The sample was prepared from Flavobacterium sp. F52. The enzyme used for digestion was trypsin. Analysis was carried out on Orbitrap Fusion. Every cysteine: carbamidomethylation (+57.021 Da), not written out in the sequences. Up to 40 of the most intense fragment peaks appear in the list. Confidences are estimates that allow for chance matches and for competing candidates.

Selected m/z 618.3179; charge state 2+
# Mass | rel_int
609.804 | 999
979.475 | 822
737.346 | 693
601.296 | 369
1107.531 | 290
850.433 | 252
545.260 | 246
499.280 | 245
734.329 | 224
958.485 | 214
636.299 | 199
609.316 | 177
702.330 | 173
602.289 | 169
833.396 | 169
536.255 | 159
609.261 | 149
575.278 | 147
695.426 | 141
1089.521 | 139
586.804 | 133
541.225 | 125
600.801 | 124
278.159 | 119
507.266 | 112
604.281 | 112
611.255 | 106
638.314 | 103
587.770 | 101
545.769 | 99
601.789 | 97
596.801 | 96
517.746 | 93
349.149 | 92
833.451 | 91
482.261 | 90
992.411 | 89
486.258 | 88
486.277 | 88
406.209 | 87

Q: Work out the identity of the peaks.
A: [(406.209, "y4"), (482.261, "b4-NH3"), (499.280, "b4"), (507.266, "y5"), (536.255, "b10-H2O(2+)"), (545.260, "b10(2+)"), (609.316, "prec-H2O(2+)"), (609.804, "prec-NH3(2+)"), (636.299, "y6"), (737.346, "y7"), (833.396, "y8-NH3"), (850.433, "y8"), (958.485, "b9"), (979.475, "y9"), (1089.521, "b10"), (1107.531, "y10")]

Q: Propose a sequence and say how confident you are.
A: KQEITETGAMK
Match probability: 99%
Other candidates: -

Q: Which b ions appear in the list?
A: b4, b9 and b10.